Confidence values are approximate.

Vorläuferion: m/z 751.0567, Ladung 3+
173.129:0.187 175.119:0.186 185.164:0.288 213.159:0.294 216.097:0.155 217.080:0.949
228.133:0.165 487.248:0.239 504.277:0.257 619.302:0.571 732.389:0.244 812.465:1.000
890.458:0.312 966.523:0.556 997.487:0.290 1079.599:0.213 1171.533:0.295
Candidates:
#1 VIVSTYQAVSGAGQSAIN[Deamidated]ETVR - 90%
Chemical formula: C96H159N27O35
Intensity explained: 41%
Bond coverage: 6 of 21
Source protein: Aspartate-semialdehyde dehydrogenase (asd, P10539)
Residues: 149-170
Fragment matches: 619.302 y5 | 890.458 y8 | 213.159 b2 | 185.164 a2 | 504.277 y4 | 732.389 y6 | 487.248 y4-NH3 | 175.119 y1 | 216.097 internal SGA

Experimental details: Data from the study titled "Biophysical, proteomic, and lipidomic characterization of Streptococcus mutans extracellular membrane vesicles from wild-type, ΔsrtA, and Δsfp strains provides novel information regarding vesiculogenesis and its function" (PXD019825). Source organism: Streptococcus mutans serotype C. Sample conditions: material: cytoplasmic membrane; medium: Terleckyj defined medium; genotype: srtA deletion. For digestion, trypsin was used. The instrument was Q Exactive HF.